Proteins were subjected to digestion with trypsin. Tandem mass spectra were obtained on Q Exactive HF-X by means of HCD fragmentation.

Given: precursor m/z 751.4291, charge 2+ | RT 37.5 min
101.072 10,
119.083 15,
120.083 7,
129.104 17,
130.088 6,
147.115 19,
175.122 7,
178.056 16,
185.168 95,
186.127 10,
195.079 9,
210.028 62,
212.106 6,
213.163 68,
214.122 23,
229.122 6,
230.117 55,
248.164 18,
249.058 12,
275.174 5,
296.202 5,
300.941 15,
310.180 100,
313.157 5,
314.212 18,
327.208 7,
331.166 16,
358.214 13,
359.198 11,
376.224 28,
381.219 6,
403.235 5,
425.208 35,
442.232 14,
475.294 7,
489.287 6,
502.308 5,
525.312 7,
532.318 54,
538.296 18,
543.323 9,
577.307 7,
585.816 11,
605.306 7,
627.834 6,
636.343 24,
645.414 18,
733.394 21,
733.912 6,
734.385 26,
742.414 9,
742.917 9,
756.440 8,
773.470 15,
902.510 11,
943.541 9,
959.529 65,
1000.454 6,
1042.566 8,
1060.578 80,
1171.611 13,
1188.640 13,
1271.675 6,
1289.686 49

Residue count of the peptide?
Residue count: 14.

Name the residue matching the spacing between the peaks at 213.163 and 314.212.
Measured gap 101.049 versus residue mass 101.048: a match to threonine (T).

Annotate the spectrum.
147.115	y(1)
248.164	y(2)
376.224	y(3)
475.294	y(4)
532.318	y(5)
773.470	y(7)
902.510	y(8)
959.529	y(9)
1060.578	y(10)
1188.640	y(11)
1289.686	y(12)
213.163	b(2)
314.212	b(3)
543.323	b(5)
129.104	y(1)-H2O
130.088	y(1)-NH3
358.214	y(3)-H2O
359.198	y(3)-NH3
756.440	y(7)-NH3
1042.566	y(10)-H2O
1171.611	y(11)-NH3
585.816	y(11)-H2O^2+
1271.675	y(12)-H2O
636.343	y(12)-H2O^2+
296.202	b(3)-H2O
525.312	b(5)-H2O
185.168	a(2)
742.414	precursor-H2O^2+
742.917	precursor-NH3^2+
212.106	int TQ-H2O
230.117	int TQ
313.157	int TQT-H2O
331.166	int TQT
101.072	imm(Q)

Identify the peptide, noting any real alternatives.
VITQTGEQLGVQTK
P(correct): 0.99

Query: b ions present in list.
b2, b3 and b5.

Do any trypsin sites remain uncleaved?
Zero missed sites.

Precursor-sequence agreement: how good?
Theoretical m/z 751.4147; mass error +19.2 ppm.

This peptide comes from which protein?
Translation initiation factor IF-3 (infC, A0A291KE11, Brochothrix thermosphacta), residues 42 to 55.